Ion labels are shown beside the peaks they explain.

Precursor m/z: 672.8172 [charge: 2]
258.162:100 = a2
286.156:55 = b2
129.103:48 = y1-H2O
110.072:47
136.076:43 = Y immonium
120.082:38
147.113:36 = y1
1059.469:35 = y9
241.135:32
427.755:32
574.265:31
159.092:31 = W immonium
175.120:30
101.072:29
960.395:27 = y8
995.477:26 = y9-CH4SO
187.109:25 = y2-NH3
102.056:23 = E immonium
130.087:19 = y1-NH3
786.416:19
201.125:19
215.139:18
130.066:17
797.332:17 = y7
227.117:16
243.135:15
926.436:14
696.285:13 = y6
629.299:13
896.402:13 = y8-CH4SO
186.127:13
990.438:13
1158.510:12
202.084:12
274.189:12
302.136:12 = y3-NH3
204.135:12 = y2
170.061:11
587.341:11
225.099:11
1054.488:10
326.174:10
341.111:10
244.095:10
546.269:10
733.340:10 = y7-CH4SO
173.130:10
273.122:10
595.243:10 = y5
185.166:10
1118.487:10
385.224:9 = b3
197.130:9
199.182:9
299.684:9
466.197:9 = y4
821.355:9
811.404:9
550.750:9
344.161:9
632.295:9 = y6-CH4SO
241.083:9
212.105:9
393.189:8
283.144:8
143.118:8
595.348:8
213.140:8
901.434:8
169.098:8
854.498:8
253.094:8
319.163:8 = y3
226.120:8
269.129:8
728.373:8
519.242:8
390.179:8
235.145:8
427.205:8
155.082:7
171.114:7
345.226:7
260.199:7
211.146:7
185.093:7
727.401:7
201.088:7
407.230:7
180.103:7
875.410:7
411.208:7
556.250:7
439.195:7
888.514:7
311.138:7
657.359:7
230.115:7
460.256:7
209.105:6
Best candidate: WVVYTTEM[Oxidation]N[Deamidated]GK (99%)
Chemical formula: C60H89N13O20S
Monoisotopic mass: 1343.6068 Da
Share of listed intensity explained: 39%
Bonds covered: 9 of 10
Protein match: NADH dehydrogenase [ubiquinone] 1 alpha subcomplex subunit 12 (NDUFA12, Q9UI09)
Location: 61-71
Protein's organism: Homo sapiens
Measured neutral mass: 1343.620 Da
Order not shown by the fragments: W1-V2

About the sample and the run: Taxonomy: Homo sapiens. The digestion used trypsin. Instrument = Q Exactive HF; fragmentation = HCD.